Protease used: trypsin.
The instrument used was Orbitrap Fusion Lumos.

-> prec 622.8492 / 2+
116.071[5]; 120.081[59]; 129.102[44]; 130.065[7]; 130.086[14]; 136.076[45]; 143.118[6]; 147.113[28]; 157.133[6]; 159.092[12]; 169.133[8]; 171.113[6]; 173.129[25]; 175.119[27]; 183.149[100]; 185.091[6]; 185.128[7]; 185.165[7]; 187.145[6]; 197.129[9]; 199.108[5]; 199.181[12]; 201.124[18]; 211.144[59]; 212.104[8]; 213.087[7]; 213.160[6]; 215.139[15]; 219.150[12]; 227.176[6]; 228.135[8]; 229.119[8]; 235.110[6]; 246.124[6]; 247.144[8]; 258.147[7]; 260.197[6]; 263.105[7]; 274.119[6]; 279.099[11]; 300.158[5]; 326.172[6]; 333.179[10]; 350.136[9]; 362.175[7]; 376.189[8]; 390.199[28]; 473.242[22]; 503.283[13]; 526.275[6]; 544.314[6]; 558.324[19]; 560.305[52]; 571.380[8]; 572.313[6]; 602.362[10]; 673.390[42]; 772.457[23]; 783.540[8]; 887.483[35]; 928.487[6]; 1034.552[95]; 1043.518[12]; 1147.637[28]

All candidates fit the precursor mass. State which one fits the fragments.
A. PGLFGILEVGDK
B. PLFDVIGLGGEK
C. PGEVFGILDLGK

Selected: B, PLFDVIGLGGEK.

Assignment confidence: 0.99
Annotated peaks:
a2: 183.149
y10: 1034.552
immonium F: 120.081
b2: 211.144
y6: 560.305
y1-H2O: 129.102
y7: 673.390
y9: 887.483
y11: 1147.637
y1: 147.113
y4: 390.199
y8: 772.457
b4: 473.242
y1-NH3: 130.086
y5: 503.283
y3: 333.179
int LFD: 376.189
int GLG: 228.135
int VI-CO: 185.165
y2-H2O: 258.147
int FD: 263.105
int IG: 171.113
int IG-CO: 143.118
a5: 544.314
int VI: 213.160
b5: 572.313
int FD-CO: 235.110